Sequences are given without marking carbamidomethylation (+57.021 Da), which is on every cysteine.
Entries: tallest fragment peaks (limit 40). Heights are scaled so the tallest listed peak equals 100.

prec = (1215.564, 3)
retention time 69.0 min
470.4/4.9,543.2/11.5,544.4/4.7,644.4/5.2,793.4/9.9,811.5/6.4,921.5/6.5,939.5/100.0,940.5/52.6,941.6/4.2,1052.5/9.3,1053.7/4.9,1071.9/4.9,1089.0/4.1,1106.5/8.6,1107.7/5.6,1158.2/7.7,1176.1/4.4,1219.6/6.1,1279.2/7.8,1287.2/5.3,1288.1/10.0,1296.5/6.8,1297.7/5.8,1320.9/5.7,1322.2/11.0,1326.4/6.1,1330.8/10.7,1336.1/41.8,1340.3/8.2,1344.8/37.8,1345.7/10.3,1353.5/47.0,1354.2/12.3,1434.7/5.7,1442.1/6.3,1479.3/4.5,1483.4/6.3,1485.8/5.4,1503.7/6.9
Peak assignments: 470.4 (y9++) | 543.2 (y5) | 544.4 (y5 iso1) | 644.4 (y6) | 921.5 (y9-H2O) | 939.5 (y9) | 940.5 (y9 iso1) | 1052.5 (y10) | 1053.7 (y10 iso1) | 1106.5 (b11) | 1107.7 (b11 iso1) | 1219.6 (b12) | 1296.5 (b25++) | 1330.8 (y12) | 1353.5 (b26++) | 1434.7 (b14)
Peptide: GHDLSPLASDILTNTSGSMDEGDDYLPPTTPAVEK isolated at M+1 (fair, 75%) or GHDLSPLASDILTN(+0.98)TSGSMDEGDDYLPPTTPAVEK (speculative, 10%) or another sequence or form (speculative, 15%)
Measured neutral mass: 3643.670 Da (M+1 peak)

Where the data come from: The study's record names Mus musculus and Rattus norvegicus. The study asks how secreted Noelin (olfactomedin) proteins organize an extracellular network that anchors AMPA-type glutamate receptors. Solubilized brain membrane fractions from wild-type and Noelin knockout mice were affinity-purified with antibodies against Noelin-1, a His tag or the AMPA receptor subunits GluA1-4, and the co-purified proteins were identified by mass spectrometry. Sample details: method: Orbitrap Elite, nanoLC-MS/MS, CID top-10, positive; genotype: wild type; treatment: affinity purification with anti-GluA1-4 antibody mix. The digesting enzyme was trypsin. Tandem mass spectra were obtained by CID. Fragment masses are of low resolution, good to about 0.5 m/z.